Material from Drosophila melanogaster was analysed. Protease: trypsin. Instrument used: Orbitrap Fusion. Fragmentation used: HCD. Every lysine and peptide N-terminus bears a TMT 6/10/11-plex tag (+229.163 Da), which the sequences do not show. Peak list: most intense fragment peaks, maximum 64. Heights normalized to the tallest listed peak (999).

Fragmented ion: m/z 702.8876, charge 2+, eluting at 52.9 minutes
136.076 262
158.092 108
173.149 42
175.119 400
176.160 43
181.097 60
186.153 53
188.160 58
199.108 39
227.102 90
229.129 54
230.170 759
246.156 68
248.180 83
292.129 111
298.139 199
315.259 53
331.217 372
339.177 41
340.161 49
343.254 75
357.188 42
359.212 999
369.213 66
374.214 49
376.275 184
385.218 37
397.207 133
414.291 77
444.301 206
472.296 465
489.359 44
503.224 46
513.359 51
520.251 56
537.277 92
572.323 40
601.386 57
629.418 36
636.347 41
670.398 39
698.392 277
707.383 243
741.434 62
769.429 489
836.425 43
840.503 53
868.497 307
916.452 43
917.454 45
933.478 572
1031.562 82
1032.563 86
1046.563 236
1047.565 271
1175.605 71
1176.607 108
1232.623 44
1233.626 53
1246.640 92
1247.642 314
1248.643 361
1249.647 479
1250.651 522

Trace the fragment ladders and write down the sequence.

The precursor sits at m/z 702.8876 with charge 2+, so the neutral mass is 1403.761 Da.

Starting from water plus a proton (19.018), the y series reads from the C-terminus:
y1 175.119: +156.101 = R
y2 246.156: +71.037 = A
y3 374.214: +128.058 = Q
y4 537.277: +163.063 = Y
y5 636.347: +99.070 = V
y6 707.383: +71.036 = A
y7 836.425: +129.042 = E
y8 933.478: +97.053 = P
y9 1046.563: +113.085 = L/I
The gap from the last y ion to the whole peptide (MH+) is 358.20, which corresponds to E with the terminal +229.16

b-ion ladder, read starting at the N-terminus, from a single proton (1.007):
b1 359.212: +358.205 = E with the terminal +229.16
b2 472.296: +113.084 = L/I
b4 698.392: +226.096 = a gap, perhaps E + P
b5 769.429: +71.037 = A
b6 868.497: +99.068 = V
b7 1031.562: +163.065 = Y
The last b ion falls 355.20 short of MH+ minus water, which corresponds to unidentified residues

The spectrum matches ELPEAVYQAR, whose calculated mass is 1403.761 Da. Telling L from I takes more than these masses.

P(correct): 99%
Interpreted peaks: {"136.076": "imm Y", "158.092": "y1-NH3", "175.119": "y1", "199.108": "internal PE-CO", "227.102": "internal PE", "229.129": "y2-NH3", "230.170": "intact tag", "246.156": "y2", "292.129": "internal YQ", "298.139": "internal PEA", "331.217": "a1", "357.188": "y3-NH3", "359.212": "b1", "374.214": "y3", "397.207": "internal PEAV", "444.301": "a2", "472.296": "b2", "520.251": "y4-NH3", "537.277": "y4", "636.347": "y5", "670.398": "a4", "698.392": "b4", "707.383": "y6", "741.434": "a5", "769.429": "b5", "836.425": "y7", "840.503": "a6", "868.497": "b6", "916.452": "y8-NH3", "917.454": "y8-NH3 isotope", "933.478": "y8", "1031.562": "b7", "1032.563": "b7 isotope", "1046.563": "y9", "1047.565": "y9 isotope"}